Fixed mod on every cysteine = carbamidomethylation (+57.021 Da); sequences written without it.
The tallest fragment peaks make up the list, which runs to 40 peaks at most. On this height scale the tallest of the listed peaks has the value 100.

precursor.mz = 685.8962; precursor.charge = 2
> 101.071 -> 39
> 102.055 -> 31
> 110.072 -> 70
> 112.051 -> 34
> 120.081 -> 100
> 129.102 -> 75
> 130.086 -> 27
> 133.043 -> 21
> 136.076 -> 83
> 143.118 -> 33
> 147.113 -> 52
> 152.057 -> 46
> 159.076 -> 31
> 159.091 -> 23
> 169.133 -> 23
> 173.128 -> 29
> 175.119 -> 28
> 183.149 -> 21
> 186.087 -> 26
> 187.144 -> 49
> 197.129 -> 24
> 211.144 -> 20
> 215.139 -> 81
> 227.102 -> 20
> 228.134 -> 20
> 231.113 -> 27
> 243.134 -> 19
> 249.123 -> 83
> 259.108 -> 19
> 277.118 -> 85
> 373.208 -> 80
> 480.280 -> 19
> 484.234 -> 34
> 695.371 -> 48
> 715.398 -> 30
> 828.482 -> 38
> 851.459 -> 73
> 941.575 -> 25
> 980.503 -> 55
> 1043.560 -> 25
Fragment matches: 373.208 [y3], 129.102 [y1-H2O], 147.113 [y1], 101.071 [imm. Q], 828.482 [y7], 102.055 [imm. E], 159.076 [b2], 715.398 [y6], 130.086 [y1-NH3], 941.575 [y8]
Rank 1: TGTGLLLTLQPEK
Match probability: 99%
Modifications: none
Elemental formula: C61H107N15O20
Calculated monoisotopic mass: 1369.7817 Da
Explained intensity: 26%
Bond coverage: 6 of 12
Species: Mus musculus

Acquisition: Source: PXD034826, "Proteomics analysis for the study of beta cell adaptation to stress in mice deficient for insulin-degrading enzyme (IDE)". Taxonomy: Mus musculus. The sample: strain: NOD; material: pancreatic islets. Proteolysis: trypsin. The measurements were made on timsTOF. These are deconvoluted peaks, so an ion of higher charge, the precursor included, can appear at its 1+ m/z.